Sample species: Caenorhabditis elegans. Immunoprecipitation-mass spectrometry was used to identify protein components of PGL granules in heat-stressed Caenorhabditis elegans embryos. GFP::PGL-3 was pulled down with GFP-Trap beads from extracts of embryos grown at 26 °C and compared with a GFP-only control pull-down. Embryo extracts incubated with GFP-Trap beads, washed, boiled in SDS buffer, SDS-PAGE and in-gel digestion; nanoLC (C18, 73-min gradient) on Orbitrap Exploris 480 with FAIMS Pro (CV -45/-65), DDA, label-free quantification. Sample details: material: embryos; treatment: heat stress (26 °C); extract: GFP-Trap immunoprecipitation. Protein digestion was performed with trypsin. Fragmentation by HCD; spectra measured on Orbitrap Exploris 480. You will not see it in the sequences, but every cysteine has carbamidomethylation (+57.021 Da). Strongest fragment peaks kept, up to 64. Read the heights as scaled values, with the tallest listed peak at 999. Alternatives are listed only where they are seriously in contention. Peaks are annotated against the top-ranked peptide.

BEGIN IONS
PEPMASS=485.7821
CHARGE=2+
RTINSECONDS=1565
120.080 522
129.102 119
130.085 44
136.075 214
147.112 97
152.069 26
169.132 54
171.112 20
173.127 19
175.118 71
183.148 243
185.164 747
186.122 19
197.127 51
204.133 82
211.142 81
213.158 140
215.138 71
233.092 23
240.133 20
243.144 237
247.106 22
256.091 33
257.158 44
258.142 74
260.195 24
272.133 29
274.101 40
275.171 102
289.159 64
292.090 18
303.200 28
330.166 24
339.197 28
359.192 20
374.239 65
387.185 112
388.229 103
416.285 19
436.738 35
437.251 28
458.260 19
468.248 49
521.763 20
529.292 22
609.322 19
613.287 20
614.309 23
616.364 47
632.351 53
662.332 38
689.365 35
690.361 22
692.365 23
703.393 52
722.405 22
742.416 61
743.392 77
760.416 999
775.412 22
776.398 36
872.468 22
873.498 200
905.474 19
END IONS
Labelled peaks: 760.42 = y7, 183.15 = a2, 873.50 = y8, 129.10 = y1-H2O, 147.11 = y1, 204.13 = y2, 211.14 = b2, 743.39 = y7-NH3, 632.35 = y6, 130.09 = y1-NH3, 437.25 = y8^2+, 339.20 = b3, 303.20 = y3, 330.17 = internal-TDL, 416.29 = y4, 186.12 = y2-H2O
Proposed peptide: PIQTDLVGK
Probability correct: 0.99
Alternative assignments: n/a
Mods: none; Elemental formula: C43H75N11O14; Precursor error: +0.2 ppm; Bond coverage: 7 of 8; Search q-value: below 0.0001; Protein: Fatty acid-binding protein homolog 9 (lbp-9, Q965W1); Position in protein: 17-25; Species: Caenorhabditis elegans; Measured neutral mass: 969.550 Da